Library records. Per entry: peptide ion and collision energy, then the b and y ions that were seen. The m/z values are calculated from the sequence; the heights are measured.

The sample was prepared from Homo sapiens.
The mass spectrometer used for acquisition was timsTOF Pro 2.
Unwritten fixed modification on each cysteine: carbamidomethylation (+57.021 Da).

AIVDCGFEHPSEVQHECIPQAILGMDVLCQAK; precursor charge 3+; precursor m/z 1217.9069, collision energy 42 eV
506.239 = 19 (y4)
559.254 = 100 (b5)
619.323 = 43 (y5)
718.392 = 41 (y6)
763.344 = 65 (b7)
828.944 = 19 (y15²⁺)
908.960 = 98 (y16²⁺)
1029.446 = 44 (b9)
1054.962 = 24 (b18²⁺)
1203.036 = 19 (b21²⁺)
1410.151 = 46 (b25²⁺)
1543.797 = 69 (y14)
1573.741 = 100 (b28²⁺)

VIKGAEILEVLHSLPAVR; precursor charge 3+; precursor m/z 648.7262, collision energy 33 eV
442.277 = 41 (y4)
469.313 = 36 (b5)
477.287 = 50 (b9²⁺)
496.306 = 34 (y9²⁺)
555.361 = 26 (y5)
560.827 = 17 (y10²⁺)
617.369 = 32 (y11²⁺)
642.393 = 100 (y6)
651.893 = 21 (b12²⁺)
779.452 = 15 (y7)
802.462 = 40 (y15²⁺)
866.509 = 15 (y16²⁺)
1233.731 = 64 (y11)

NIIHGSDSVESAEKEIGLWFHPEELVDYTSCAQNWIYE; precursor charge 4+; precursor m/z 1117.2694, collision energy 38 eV
311.124 = 13 (y2)
424.208 = 22 (y3)
610.287 = 29 (y4)
852.389 = 46 (y6)
923.426 = 11 (y7)
1033.513 = 100 (b19²⁺)
1083.456 = 11 (y8)
1170.488 = 11 (y9)
1549.626 = 11 (y12)

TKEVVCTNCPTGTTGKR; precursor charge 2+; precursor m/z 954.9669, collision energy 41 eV
359.193 = 40 (b3)
458.261 = 29 (b4)
461.283 = 19 (y4)
557.329 = 100 (b5)
619.352 = 53 (y6)
817.453 = 83 (y8)
932.451 = 90 (b8)
977.483 = 53 (y9)
1091.526 = 41 (y10)
1092.481 = 52 (b9)
1192.574 = 19 (y11)
1352.604 = 43 (y12)
1451.673 = 76 (y13)
1550.741 = 91 (y14)

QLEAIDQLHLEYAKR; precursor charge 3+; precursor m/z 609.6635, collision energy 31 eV
371.193 = 27 (b3)
374.251 = 76 (y3)
390.224 = 58 (y6²⁺)
442.230 = 48 (b4)
458.754 = 100 (y7²⁺)
515.296 = 11 (y8²⁺)
537.314 = 51 (y4)
579.325 = 58 (y9²⁺)
636.838 = 98 (y10²⁺)
666.357 = 71 (y5)
693.380 = 80 (y11²⁺)
728.899 = 99 (y12²⁺)
779.441 = 51 (y6)
793.420 = 79 (y13²⁺)
849.962 = 26 (y14²⁺)
916.500 = 16 (y7)
1029.584 = 41 (y8)
1272.670 = 27 (y10)
1385.754 = 12 (y11)

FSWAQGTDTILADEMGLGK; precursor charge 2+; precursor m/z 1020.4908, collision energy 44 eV
374.240 = 53 (y4)
421.187 = 29 (b3)
492.224 = 22 (b4)
505.280 = 21 (y5)
620.283 = 100 (b5)
634.323 = 35 (y6)
749.350 = 82 (y7)
778.352 = 50 (b7)
820.387 = 9 (y8)
933.471 = 21 (y9)
1107.510 = 34 (b10)
1147.603 = 9 (y11)
1220.595 = 9 (b11)
1262.630 = 11 (y12)
1291.632 = 42 (b12)
1406.659 = 19 (b13)
1420.699 = 9 (y14)
1548.757 = 20 (y15)
1619.795 = 20 (y16)

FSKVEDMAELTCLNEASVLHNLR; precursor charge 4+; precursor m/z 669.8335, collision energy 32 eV
235.108 = 14 (b2)
419.194 = 57 (b7²⁺)
455.267 = 100 (y8²⁺)
462.271 = 99 (b4)
575.776 = 74 (b10²⁺)
576.810 = 63 (y10²⁺)
591.314 = 64 (b5)
626.300 = 36 (b11²⁺)
633.352 = 14 (y11²⁺)
706.341 = 93 (b6)
713.367 = 51 (y12²⁺)
763.891 = 59 (y13²⁺)
837.381 = 57 (b7)
838.489 = 41 (y7)
908.418 = 30 (b8)
909.526 = 14 (y8)
985.993 = 36 (y17²⁺)
1037.461 = 39 (b9)
1150.545 = 57 (b10)
1152.612 = 57 (y10)
1251.593 = 39 (b11)
1265.696 = 63 (y11)
1425.727 = 31 (y12)

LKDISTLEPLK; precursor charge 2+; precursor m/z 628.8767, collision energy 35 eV
242.186 = 32 (b2)
357.213 = 36 (b3)
357.250 = 100 (y3)
470.297 = 18 (b4)
486.292 = 31 (y4)
658.377 = 27 (b6)
700.424 = 33 (y6)
771.461 = 55 (b7)
787.456 = 15 (y7)
900.504 = 14 (b8)
900.540 = 7 (y8)
997.556 = 19 (b9)
1015.567 = 34 (y9)
1143.662 = 47 (y10)

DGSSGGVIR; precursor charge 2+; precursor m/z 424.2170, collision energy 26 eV
288.203 = 12 (y2)
387.271 = 27 (y3)
444.293 = 60 (y4)
501.314 = 63 (y5)
588.346 = 100 (y6)
675.378 = 31 (y7)
732.400 = 14 (y8)

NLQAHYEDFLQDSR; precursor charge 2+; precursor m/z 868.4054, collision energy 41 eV
262.151 = 57 (y2)
356.193 = 64 (b3)
377.178 = 26 (y3)
427.230 = 42 (b4)
505.237 = 100 (y4)
564.289 = 47 (b5)
618.321 = 34 (y5)
727.352 = 32 (b6)
765.389 = 17 (y6)
856.395 = 16 (b7)
880.416 = 27 (y7)
971.422 = 7 (b8)
1009.458 = 21 (y8)
1118.490 = 46 (b9)
1172.522 = 49 (y9)
1231.574 = 30 (b10)
1309.581 = 38 (y10)
1359.633 = 8 (b11)
1380.618 = 36 (y11)
1474.660 = 17 (b12)
1508.676 = 44 (y12)
1561.692 = 20 (b13)